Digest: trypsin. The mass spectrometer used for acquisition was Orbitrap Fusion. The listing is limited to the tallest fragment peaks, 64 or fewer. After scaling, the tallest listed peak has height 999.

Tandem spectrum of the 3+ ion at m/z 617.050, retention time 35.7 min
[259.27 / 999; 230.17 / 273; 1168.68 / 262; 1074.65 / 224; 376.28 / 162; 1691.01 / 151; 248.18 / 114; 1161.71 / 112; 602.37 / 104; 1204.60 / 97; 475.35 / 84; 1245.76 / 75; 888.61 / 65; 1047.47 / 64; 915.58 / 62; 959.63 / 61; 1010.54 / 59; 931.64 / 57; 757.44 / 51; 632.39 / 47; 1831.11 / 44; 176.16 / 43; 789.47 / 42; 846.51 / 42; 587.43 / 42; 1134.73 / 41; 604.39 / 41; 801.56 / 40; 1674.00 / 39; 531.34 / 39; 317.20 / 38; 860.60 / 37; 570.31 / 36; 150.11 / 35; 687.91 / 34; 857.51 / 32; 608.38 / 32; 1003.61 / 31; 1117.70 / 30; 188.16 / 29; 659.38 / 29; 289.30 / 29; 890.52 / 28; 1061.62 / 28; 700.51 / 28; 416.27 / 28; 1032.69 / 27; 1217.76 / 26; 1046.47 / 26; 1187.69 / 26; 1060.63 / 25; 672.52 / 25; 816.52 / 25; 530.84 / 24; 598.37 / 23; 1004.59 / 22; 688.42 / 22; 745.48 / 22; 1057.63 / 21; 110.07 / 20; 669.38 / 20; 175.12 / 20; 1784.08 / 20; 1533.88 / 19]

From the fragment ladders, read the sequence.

Precursor neutral mass is 1848.128 Da (m/z 617.050, charge state 3+).

y ladder from the C-terminus, baseline water + proton = 19.018:
y1 376.28: +357.26 = K(+229.16)
y2 475.35: +99.07 = V
y3 604.39: +129.04 = E
y5 789.47: +185.08 = tentatively A + N, or G + Q, order unknown
y6 890.52: +101.05 = T
What is left from the last y ion to MH+: 958.62 = a gap, left open

b ions in order from the N-terminus, measured from a proton (1.007):
b1 587.43: +586.42 = K(+229.16) with the terminal +229.16
b2 700.51: +113.08 = L/I
b3 801.56: +101.05 = T
b5 959.63: +158.07 = tentatively A + S, or G + T, order unknown
b7 1117.70: +158.07 = tentatively A + S, or G + T, order unknown
b8 1245.76: +128.06 = Q
Final b -> MH+ less water: 585.36 = a gap, left open

From b 1117.70, y 789.47 and the neutral mass: 57.03 = G

These steps get as far as (+229.16)-K(+229.16)LT[gap 158.07]TGQEVK(+229.16), leaving the gaps open. Leu and Ile weigh the same, so both are written L.

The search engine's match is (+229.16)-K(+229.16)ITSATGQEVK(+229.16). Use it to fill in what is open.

The gap of 158.07 is SA, calculated 158.069.
Peptide mass: 1848.129 Da (calculated).

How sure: 99%
Peak labels: 230.17 [whole tag], 376.28 [y1], 475.35 [y2], 530.84 [b6(2+)], 587.43 [b1], 604.39 [y3], 672.52 [a2], 687.91 [b9(2+)], 700.51 [b2], 789.47 [y5], 801.56 [b3], 890.52 [y6], 931.64 [a5], 959.63 [b5], 1117.70 [b7], 1217.76 [a8], 1245.76 [b8]